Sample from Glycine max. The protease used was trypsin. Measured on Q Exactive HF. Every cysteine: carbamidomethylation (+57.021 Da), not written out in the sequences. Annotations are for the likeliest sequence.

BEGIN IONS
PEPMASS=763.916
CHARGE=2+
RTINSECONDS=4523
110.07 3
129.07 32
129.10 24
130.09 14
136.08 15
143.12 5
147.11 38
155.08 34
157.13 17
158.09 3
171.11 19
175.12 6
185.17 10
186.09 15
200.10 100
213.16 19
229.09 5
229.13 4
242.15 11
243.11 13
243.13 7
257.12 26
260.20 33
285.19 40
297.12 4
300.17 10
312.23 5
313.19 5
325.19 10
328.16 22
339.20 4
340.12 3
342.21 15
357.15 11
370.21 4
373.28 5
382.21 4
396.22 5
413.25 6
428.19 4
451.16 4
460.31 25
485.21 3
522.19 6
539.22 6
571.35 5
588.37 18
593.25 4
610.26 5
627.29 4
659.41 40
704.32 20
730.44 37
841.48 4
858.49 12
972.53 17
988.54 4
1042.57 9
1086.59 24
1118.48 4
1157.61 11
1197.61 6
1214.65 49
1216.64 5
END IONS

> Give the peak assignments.
147.11  y(1)
260.20  y(2)
373.28  y(3)
460.31  y(4)
588.37  y(5)
659.41  y(6)
730.44  y(7)
972.53  y(9)
1086.59  y(10)
1214.65  y(12)
129.07  b(2)
200.10  b(3)
313.19  b(4)
370.21  b(5)
129.10  y(1)-18
130.09  y(1)-17
571.35  y(5)-17
841.48  y(8)-17
1197.61  y(12)-17
285.19  a(4)
342.21  a(5)
143.12  int(IG-28)
158.09  int(AN-28)
171.11  int(IG)
186.09  int(AN)
229.09  int(NN)
242.15  int(GAI)
243.11  int(NQ)
357.15  int(NNQ)
428.19  int(ANNQ)

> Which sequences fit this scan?
AGAIGANNQAAQSILK
Conf.: secure

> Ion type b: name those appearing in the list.
b2, b3, b4 and b5.